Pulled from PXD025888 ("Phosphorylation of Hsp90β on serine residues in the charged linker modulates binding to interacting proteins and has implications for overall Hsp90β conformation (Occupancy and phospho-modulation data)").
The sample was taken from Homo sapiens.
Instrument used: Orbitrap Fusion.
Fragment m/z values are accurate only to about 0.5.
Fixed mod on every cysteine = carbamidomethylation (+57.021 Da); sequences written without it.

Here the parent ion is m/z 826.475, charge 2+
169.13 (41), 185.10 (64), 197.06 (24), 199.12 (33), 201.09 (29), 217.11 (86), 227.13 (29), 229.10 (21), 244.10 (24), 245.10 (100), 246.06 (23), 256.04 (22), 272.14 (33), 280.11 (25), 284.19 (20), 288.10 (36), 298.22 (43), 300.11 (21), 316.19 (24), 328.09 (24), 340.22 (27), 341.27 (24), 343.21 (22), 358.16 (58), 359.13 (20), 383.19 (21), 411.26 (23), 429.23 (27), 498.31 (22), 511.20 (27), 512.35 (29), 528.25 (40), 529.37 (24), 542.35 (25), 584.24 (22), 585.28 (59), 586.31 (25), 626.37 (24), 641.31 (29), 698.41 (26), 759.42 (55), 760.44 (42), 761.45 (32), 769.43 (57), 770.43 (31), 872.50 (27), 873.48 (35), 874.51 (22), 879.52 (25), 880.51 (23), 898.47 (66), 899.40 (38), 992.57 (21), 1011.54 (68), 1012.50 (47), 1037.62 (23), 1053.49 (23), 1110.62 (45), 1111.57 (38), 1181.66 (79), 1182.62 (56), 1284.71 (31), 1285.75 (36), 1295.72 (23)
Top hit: MLLIAVLEAIGGQASR(+10.01), probability 0.99
Modified residues: a heavy SILAC label on R16
Chemical formula: C66[13C]6H128N16[15N]4O21S
Bonds covered: 13 of 15
Source protein: Importin-13 (IPO13, O94829)
Protein positions: 864-879
Organism: Homo sapiens
Observed mass: 1650.935 Da
Order taken from the database: M1-L2, G12-Q13
Matched peaks: b2 (245.10), a2 (217.11), y12 (1181.66), y10 (1011.54), y9 (898.47), y1 (185.10), y6 (585.28), b3 (358.16), y8 (769.43), y12 isotope (1182.62), y10 isotope (1012.50), y11 (1110.62), y5 (528.25), y9 isotope (899.40), y11 isotope (1111.57), y2 (272.14), y8 isotope (770.43), b2-18 (227.13), b6 (641.31), b3-18 (340.22), y5-17 (511.20), y7 (698.41), b5 (542.35), y6 isotope (586.31), y3 (343.21), b3 isotope (359.13)